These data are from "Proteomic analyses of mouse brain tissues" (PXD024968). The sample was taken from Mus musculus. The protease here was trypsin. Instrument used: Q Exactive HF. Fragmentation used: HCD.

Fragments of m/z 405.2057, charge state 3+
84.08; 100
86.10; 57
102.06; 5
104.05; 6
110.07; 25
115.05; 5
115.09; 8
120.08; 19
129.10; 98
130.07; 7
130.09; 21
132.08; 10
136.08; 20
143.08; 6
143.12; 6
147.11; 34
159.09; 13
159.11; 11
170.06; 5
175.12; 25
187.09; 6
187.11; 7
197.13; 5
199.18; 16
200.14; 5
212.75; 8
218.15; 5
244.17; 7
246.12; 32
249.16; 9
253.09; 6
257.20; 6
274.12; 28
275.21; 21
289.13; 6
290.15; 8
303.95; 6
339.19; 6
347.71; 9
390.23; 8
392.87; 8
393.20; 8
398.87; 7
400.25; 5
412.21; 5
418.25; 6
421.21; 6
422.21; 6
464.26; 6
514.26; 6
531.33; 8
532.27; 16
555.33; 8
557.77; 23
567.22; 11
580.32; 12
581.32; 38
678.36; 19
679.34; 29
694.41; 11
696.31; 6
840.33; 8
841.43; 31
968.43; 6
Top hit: VSWYC(+57.02)KDKK - 99%
Modified residues: carbamidomethylation on C5
Molecular formula: C55H84N14O15S
Monoisotopic mass: 1212.5961 Da
Matched intensity: 45%
Backbone bonds with an ion: 7 of 8
Protein match: Titin (Ttn, A2ASS6)
Position in protein: 3381-3389
Organism: Mus musculus
Precursor neutral mass: 1212.595 Da
Ions assigned: 84.08 K-NH3 immonium, 129.10 y1-H2O, 147.11 y1, 841.43 y6, 557.77 y8^2, 275.21 y2, 130.09 y1-NH3, 136.08 Y immonium, 678.36 y5, 159.09 W immonium, 567.22 internal-YC(+57.02)KD, 159.11 a2, 390.23 y3, 187.11 b2, 514.26 y7^2, 257.20 y2-H2O, 421.21 y6^2, 412.21 y6-H2O^2